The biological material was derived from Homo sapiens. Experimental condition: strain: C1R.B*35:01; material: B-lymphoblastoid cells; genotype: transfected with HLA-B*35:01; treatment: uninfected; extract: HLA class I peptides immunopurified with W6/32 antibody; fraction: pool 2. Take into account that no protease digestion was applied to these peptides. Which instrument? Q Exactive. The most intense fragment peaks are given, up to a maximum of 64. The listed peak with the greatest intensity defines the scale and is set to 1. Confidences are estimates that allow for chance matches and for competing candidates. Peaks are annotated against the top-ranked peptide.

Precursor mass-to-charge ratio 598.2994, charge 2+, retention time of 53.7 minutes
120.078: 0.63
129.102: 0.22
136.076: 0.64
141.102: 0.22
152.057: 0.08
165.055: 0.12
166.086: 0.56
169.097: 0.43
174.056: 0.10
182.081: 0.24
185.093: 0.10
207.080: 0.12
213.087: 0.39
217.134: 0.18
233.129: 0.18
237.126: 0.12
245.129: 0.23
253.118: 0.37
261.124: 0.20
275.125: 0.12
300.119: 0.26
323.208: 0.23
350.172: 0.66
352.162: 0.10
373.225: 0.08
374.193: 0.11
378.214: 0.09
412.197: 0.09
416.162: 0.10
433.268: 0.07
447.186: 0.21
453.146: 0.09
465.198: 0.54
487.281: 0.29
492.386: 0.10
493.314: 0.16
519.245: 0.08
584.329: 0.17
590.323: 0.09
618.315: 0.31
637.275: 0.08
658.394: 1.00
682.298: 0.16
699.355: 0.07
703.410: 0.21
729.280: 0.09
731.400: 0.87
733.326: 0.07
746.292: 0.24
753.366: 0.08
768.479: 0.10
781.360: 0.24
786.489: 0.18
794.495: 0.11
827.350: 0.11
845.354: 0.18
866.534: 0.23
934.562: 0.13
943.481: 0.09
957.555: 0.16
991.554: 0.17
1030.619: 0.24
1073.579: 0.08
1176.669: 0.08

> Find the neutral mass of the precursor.
It comes to 1194.584 Da, via (m/z − 1.00728) × 2.

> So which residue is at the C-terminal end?
Phenylalanine (F).

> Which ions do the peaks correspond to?
731.400 b6, 166.086 y1, 465.198 y4, 253.118 y2, 618.315 b5, 487.281 internal HHVI, 300.119 internal PDS, 245.129 b2, 447.186 y4-H2O, 217.134 a2, 584.329 internal PHHVI, 374.193 internal HHV, 590.323 a5, 943.481 b8, 519.245 b4

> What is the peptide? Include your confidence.
FPHHVIPDSF
How sure: secure, 99%

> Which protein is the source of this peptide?
Cap-specific mRNA (nucleoside-2'-O-)-methyltransferase 2 (CMTR2, Q8IYT2), residues 347 to 356.